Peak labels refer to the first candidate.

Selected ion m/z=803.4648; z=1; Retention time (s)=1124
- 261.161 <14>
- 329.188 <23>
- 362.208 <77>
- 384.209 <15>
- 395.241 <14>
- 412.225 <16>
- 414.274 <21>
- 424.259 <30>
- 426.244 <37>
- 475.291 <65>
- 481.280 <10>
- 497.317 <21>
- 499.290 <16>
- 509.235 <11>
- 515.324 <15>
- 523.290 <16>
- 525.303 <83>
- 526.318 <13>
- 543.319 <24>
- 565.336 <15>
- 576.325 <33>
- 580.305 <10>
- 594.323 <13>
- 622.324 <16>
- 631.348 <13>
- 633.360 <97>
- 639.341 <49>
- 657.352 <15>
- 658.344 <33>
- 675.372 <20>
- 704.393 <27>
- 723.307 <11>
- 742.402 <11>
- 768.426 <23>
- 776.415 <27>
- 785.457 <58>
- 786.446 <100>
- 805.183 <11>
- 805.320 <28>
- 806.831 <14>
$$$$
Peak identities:
- 261.161: y2
- 329.188: b4
- 362.208: y3
- 424.259: b5-H2O
- 475.291: y4
- 515.324: a6
- 525.303: b6-H2O
- 543.319: b6
- 576.325: y5
- 633.360: y6
- 639.341: b7-H2O
- 657.352: b7
- 704.393: y7
- 785.457: parent-H2O
- 786.446: parent-NH3
Putative IDs:
1) VAGTLTNK - 99%
Molecular formula: C34H62N10O12 | Monoisotopic mass: 802.4549 Da | Error: +3.3 ppm | Bonds covered: 7 of 7 | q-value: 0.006 | Organism: Homo sapiens | Measured neutral mass: 802.458 Da | Residues whose order the peaks leave open: none

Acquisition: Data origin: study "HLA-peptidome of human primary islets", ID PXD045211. The origin of the sample is Homo sapiens. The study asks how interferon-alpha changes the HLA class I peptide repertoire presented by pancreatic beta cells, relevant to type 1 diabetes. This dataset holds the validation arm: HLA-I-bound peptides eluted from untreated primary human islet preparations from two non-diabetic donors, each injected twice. Sample details: material: pancreatic islets; clinical group: non-diabetic donor; treatment: none (untreated); extract: HLA class I-bound peptides (W6/32 immunoprecipitation). No protease was added before measurement. Source instrument: timsTOF SCP.